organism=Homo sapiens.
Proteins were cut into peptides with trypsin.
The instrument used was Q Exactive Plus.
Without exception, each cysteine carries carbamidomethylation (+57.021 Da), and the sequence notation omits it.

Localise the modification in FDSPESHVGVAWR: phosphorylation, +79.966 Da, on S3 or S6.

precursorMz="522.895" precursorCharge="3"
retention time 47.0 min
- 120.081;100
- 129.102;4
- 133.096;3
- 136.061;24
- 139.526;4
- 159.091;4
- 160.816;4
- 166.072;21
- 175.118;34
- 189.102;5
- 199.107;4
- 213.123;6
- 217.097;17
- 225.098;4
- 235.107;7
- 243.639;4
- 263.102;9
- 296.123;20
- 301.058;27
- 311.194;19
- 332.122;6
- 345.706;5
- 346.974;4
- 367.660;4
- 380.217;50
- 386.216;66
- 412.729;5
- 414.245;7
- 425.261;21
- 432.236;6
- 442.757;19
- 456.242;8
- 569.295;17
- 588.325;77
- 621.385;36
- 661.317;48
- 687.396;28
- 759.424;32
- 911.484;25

So it is S3: FDS[+79.9663]PESHVGVAWR. Supporting ion data: y8 2+ at 456.242, y10 2+ at 569.295 and y8 at 911.484. Fit: S3, not S6.

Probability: 99%
Peak labels: 120.081 (imm. F); 588.325 (y5); 661.317 (y12-H3PO4 2+); 175.118 (y1); 687.396 (y6); 911.484 (y8); 569.295 (y10 2+); 263.102 (b2); 456.242 (y8 2+); 235.107 (a2); 432.236 (y3); 332.122 (b3-H3PO4); 412.729 (y7 2+); 225.098 (internal SH); 159.091 (imm. W)